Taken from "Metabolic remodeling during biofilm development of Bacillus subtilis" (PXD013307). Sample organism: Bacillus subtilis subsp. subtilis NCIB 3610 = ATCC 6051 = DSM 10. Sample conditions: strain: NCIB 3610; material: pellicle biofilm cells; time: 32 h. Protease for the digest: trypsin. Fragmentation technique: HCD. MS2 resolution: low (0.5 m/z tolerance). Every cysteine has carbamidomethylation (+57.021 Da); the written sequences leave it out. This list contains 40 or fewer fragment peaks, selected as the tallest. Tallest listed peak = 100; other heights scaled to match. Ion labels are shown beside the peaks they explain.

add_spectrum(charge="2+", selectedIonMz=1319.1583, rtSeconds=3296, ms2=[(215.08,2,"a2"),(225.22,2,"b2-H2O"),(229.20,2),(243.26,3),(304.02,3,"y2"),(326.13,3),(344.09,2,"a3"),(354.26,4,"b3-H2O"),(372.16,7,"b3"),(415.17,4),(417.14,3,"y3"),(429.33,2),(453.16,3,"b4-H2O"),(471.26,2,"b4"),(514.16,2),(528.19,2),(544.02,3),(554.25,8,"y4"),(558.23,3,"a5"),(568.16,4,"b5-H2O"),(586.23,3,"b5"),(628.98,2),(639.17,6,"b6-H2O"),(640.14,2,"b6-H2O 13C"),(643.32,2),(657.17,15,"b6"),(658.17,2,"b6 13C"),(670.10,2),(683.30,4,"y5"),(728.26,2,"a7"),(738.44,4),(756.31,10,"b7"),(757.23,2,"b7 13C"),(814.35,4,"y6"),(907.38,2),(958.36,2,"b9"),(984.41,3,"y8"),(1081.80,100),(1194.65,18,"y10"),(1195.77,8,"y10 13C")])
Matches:
* EIEVDAVSDGETVVIPGIMEHIER | 0.99
Modified residues: none
Error: +0.6 ppm
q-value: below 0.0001
From protein: Carbamoyl phosphate synthase pyrimidine-specific large chain (pyrAB, P25994)
Taxon: Bacillus subtilis
Observed mass: 2636.302 Da